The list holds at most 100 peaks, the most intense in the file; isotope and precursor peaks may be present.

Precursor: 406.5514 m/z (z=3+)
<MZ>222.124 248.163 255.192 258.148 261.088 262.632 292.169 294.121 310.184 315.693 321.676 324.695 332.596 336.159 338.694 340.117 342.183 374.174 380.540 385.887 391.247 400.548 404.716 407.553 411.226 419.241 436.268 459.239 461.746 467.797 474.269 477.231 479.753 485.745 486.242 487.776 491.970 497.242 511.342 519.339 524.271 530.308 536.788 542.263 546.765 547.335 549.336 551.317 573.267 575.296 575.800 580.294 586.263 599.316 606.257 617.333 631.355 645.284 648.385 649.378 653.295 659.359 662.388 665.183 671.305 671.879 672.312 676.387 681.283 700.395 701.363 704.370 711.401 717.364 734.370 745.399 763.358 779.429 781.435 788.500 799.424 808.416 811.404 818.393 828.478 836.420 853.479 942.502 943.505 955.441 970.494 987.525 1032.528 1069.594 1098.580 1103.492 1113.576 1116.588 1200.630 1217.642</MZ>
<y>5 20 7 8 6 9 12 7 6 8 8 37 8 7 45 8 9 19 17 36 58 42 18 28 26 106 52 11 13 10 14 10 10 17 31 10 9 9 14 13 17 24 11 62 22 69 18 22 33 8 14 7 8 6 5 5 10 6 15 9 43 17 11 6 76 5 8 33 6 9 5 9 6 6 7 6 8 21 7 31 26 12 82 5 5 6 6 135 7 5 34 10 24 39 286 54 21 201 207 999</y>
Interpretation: RVYKEMYKT
Probability: 99%
Chemical formula: C55H88N14O15S
Calculated mass: 1216.6274 Da
Explained intensity: 61%
Cleavages seen: 6 of 8
Observed mass: 1216.632 Da
Ions assigned: y2+ (248.163) | y4-H2O++ (262.632) | y5++ (336.159) | b5++ (338.694) | a3+ (391.247) | prec-H2O+++ (400.548) | y3+ (411.226) | b3+ (419.241) | b7-NH3++ (477.231) | b7++ (485.745) | a4+ (519.339) | y4-H2O+ (524.271) | b4-NH3+ (530.308) | y4+ (542.263) | b4+ (547.335) | a5+ (648.385) | a5+ iso1 (649.378) | y5-H2O+ (653.295) | b5-NH3+ (659.359) | y5+ (671.305) | y5+ iso1 (672.312) | b5+ (676.387) | y6+ (799.424) | a7+ (942.502) | a7+ iso1 (943.505) | b7+ (970.494) | b8+ (1098.580) | prec+ (1217.642)

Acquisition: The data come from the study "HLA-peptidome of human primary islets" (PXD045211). The sample was obtained from Homo sapiens. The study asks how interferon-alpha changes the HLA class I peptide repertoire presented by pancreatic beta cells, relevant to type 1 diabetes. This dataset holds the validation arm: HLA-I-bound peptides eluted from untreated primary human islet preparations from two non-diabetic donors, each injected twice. Experimental condition: material: pancreatic islets; clinical group: non-diabetic donor; treatment: none (untreated); extract: HLA class I-bound peptides (W6/32 immunoprecipitation). There was no protease digestion in this experiment. Instrument | timsTOF SCP.